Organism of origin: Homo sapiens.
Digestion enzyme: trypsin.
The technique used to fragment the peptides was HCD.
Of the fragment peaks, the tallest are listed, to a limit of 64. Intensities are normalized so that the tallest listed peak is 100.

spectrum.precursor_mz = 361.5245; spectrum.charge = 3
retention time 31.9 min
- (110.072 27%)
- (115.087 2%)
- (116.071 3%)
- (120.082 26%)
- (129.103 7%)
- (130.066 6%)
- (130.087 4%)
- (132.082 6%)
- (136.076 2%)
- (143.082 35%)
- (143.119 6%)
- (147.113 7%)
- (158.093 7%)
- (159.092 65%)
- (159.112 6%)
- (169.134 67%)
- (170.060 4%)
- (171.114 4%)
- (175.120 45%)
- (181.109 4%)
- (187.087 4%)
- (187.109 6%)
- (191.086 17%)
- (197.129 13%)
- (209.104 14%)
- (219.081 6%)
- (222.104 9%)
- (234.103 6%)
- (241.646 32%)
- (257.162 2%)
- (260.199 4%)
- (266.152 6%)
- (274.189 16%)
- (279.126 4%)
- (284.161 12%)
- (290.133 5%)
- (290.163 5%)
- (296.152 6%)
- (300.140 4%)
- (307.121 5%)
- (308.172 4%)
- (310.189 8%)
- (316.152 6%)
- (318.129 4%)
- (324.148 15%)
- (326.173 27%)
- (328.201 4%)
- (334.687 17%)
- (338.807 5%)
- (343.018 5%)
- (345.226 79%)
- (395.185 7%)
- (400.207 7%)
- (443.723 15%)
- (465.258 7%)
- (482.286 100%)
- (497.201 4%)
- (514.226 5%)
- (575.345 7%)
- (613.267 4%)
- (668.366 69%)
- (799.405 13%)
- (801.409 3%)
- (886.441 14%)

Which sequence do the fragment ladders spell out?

From precursor m/z 361.5245 and charge 3+, the neutral mass comes to 1081.552 Da.

y series, read from the C-terminus, beginning at water plus a proton (19.018):
y1 175.120: +156.102 = R
y2 274.189: +99.069 = V
y3 345.226: +71.037 = A
y4 482.286: +137.060 = H
y5 668.366: +186.080 = W
y6 799.405: +131.039 = M
y7 886.441: +87.036 = S
Gap from the last y ion to MH+: 196.12 = a mass that would fit P + V

From the N-terminus, the b series, with one proton (1.007) as its origin:
b2 197.129: +196.122 = a mass that would fit P + V
b3 284.161: +87.032 = S

So far the sequence reads {196.122}SMWHAVR, with masses in place of the unread parts.

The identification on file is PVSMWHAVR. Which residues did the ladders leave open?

196.122 Da is PV, whose residues add up to 196.121.
Total: 1081.549 Da calculated, 1081.552 Da from the precursor.

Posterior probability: 99%
What each peak is: 110.072 is immonium H | 143.119 is internal AV-CO | 158.093 is y1-NH3 | 159.092 is immonium W | 169.134 is a2 | 171.114 is internal AV | 175.120 is y1 | 181.109 is internal HA-CO | 187.109 is internal VS | 191.086 is internal SM-CO | 197.129 is b2 | 209.104 is internal HA | 219.081 is internal SM | 241.646 is y4^2 | 257.162 is y2-NH3 | 266.152 is b3-H2O | 274.189 is y2 | 284.161 is b3 | 290.133 is internal MW-CO | 296.152 is y7^3 | 308.172 is internal HAV | 318.129 is internal MW | 324.148 is internal WH | 326.173 is y5-NH3^2 | 328.201 is y3-NH3 | 334.687 is y5^2 | 345.226 is y3 | 395.185 is internal WHA | 400.207 is y6^2 | 443.723 is y7^2 | 465.258 is y4-NH3 | 482.286 is y4 | 668.366 is y5 | 799.405 is y6 | 886.441 is y7